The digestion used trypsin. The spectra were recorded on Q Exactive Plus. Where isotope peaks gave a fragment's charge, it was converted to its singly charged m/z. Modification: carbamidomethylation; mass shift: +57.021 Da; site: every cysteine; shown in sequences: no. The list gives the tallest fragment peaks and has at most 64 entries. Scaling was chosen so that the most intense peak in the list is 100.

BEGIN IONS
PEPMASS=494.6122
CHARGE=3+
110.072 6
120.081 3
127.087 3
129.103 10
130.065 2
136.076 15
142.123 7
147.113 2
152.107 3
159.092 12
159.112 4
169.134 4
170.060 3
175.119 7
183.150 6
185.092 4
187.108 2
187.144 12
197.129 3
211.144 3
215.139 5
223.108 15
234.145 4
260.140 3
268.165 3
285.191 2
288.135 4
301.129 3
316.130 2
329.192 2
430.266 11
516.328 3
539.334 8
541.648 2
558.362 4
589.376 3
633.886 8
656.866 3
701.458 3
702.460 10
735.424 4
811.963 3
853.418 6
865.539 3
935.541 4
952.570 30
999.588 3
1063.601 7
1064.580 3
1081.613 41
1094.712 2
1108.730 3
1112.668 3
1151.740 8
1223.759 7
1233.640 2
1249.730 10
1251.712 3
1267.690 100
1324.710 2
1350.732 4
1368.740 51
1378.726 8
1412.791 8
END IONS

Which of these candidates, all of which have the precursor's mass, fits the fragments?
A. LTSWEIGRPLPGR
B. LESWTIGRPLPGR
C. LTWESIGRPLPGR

C: LTWESIGRPLPGR. Count of matched b and y ions: 7 for A, 5 for B and 9 for C.

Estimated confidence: 99%
Peak labels:
- 175.12: y1
- 329.19: y3
- 539.33: y5
- 865.54: y8
- 952.57: y9
- 1081.61: y10
- 1267.69: y11
- 1368.74: y12
- 215.14: b2
- 735.42: y7-NH3
- 935.54: y9-NH3
- 1063.60: y10-H2O
- 1064.58: y10-NH3
- 1350.73: y12-H2O
- 197.13: b2-H2O
- 187.14: a2
- 183.15: internal PL-CO
- 211.14: internal PL
- 260.14: internal TW-CO
- 268.17: internal LPG
- 288.14: internal TW
- 316.13: internal WE
- 159.09: imm. W